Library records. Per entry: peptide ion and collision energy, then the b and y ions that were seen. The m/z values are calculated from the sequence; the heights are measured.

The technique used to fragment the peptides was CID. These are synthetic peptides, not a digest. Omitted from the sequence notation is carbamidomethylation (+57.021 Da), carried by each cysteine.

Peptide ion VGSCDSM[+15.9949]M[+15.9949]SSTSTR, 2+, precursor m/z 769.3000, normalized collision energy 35
244.129; 2% (b3) / 276.167; 19% (y2) / 363.199; 49% (y3) / 404.160; 7% (b4) / 464.246; 47% (y4) / 510.210; 5% (y9²⁺) / 519.187; 40% (b5) / 551.278; 59% (y5) /
567.724; 3% (y10²⁺) / 606.219; 6% (b6) / 638.310; 71% (y6) / 647.739; 36% (y11²⁺) / 691.255; 94% (y12²⁺) / 719.766; 66% (y13²⁺) / 753.254; 10% (b7) / 785.346; 51% (y7) /
900.290; 13% (b8) / 932.381; 34% (y8) / 987.322; 13% (b9) / 1019.413; 100% (y9) / 1074.354; 8% (b10) / 1134.440; 62% (y10) / 1175.401; 12% (b11) / 1262.433; 5% (b12) /
1294.471; 6% (y11) / 1363.481; 6% (b13) / 1381.503; 4% (y12)

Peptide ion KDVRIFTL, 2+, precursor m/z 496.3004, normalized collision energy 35
233.150; 22% (y2) / 244.129; 8% (b2) / 250.153; 2% (b4²⁺) / 325.205; 2% (y5²⁺) / 343.198; 5% (b3) / 374.739; 3% (y6²⁺) / 380.218; 16% (y3) / 430.753; 60% (b7²⁺) /
432.253; 15% (y7²⁺) / 612.383; 10% (b5) / 649.403; 11% (y5) / 748.472; 44% (y6) / 759.451; 26% (b6) / 860.499; 6% (b7) / 863.499; 100% (y7)

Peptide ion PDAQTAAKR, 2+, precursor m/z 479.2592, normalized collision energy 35
175.119; 16% (y1) / 213.087; 16% (b2) / 284.124; 12% (b3) / 303.214; 8% (y2) / 373.219; 100% (y7²⁺) / 374.251; 12% (y3) / 412.183; 12% (b4) / 430.733; 28% (y8²⁺) /
445.288; 20% (y4) / 546.336; 44% (y5) / 674.394; 16% (y6) / 745.432; 28% (y7) / 783.400; 8% (b8) / 860.458; 8% (y8)